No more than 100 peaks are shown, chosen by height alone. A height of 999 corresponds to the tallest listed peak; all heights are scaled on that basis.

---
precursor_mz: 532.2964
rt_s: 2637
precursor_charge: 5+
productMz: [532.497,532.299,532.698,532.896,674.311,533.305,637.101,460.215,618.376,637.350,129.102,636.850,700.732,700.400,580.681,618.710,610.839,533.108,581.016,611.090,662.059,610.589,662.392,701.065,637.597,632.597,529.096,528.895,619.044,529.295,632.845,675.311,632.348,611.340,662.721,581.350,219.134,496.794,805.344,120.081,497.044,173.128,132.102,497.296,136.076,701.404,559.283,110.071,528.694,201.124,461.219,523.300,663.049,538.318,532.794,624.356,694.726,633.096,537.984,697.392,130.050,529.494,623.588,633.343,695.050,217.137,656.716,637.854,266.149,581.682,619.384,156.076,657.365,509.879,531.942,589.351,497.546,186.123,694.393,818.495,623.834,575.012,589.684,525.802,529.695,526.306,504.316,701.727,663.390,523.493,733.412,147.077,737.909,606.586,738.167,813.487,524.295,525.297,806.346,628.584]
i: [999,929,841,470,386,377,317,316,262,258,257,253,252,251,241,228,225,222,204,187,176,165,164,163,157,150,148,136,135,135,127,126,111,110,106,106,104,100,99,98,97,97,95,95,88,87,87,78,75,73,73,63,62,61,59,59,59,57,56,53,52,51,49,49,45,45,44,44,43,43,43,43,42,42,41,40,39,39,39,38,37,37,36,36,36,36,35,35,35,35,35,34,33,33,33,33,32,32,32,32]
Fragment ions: 132.102: y1 +L; 219.134: y2 +S; 537.984: y13+++; 580.681: y14+++ +K; 618.376: y15+++ +L; 662.059: y16+++ +M; 700.400: y17+++ +D; 460.215: b4; 559.283: b5 +V; 674.311: b6 +D; 805.344: b7 +M; 201.124: y2-H2O; 528.694: prec-H2O^5; 528.895: prec-NH3^5; 532.299: prec^5; 120.081: immonium F; 136.076: immonium Y; 461.219: b4 M+1; 529.096: prec-NH3^5 M+1; 529.295: prec-NH3^5 M+2; 529.494: prec-NH3^5 M+3; 532.497: prec^5 M+1; 532.698: prec^5 M+2; 532.896: prec^5 M+3; 538.318: y13+++ M+1; 581.016: y14+++ M+1; 581.350: y14+++ M+2; 581.682: y14+++ M+3; 618.710: y15+++ M+1; 619.044: y15+++ M+2; 619.384: y15+++ M+3; 662.392: y16+++ M+1; 662.721: y16+++ M+2; 675.311: b6 M+1; 700.732: y17+++ M+1; 701.065: y17+++ M+2; 701.404: y17+++ M+3; 806.346: b7 M+1
Candidate peptides:
1. SRSEVDMLKIRSEFKRKYGKSL (confidence 0.90)
Elemental formula: C116H197N35O34S
Theoretical neutral mass: 2656.4483 Da
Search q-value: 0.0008
Measured neutral mass: 2656.446 Da

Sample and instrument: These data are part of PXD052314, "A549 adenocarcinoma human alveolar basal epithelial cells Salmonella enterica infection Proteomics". The study covers Escherichia coli and Homo sapiens. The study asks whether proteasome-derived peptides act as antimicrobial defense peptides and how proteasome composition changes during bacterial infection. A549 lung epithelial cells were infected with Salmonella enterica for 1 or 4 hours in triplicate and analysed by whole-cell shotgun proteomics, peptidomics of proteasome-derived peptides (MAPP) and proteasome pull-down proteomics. Experimental condition: strain: A549; material: cells. Protease treatment was omitted before the peptides were measured. Instrument: Orbitrap Exploris 480 (fragmentation by HCD).